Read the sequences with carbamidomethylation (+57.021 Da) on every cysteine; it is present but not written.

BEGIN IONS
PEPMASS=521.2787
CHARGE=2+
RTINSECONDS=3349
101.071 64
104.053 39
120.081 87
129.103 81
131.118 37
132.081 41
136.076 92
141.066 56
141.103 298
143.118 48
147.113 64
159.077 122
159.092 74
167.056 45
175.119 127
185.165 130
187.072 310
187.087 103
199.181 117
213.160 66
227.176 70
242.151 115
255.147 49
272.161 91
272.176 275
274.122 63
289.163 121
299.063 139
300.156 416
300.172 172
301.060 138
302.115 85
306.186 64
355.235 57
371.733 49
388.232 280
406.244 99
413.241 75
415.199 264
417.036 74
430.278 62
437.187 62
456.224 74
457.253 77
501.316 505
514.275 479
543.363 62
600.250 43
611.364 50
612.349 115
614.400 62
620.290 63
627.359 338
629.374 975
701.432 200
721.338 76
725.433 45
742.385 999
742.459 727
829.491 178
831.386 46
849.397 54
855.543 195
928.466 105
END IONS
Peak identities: y7 742.385 | y5 514.275 | y6 627.359 | b3 415.199 | b2 300.172 | y1 175.119 | y8 928.466 | y4 457.253 | y8-NH3^2 456.224 | immonium W 159.092 | immonium Q 101.071 | y2-NH3 255.147
Ranking:
1. IWDIGGQPR, 50%
2. LWDIGGQPR, 50%
Measured neutral mass: 1040.543 Da
Probable co-eluting peptide: VLQSALAAIR, 2+, precursor 521.33. Ions: b2 213.160 | y4 430.278 | y5 543.363 | y6 614.400 | y7 701.432 | y8 829.491

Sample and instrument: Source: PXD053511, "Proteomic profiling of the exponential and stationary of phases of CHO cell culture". The sample was prepared from Cricetulus griseus. The sample: strain: CHO-K1GS (non-antibody producing); material: cell pellet; medium: CD FortiCHO with 4 mM L-glutamine; treatment: cycloheximide before harvest; dose: 100 µg/ml for 5 min; time: 96 h (exponential phase). The digest was prepared with trypsin. The peptide ions were fragmented by HCD; the mass spectrometer was Orbitrap Eclipse.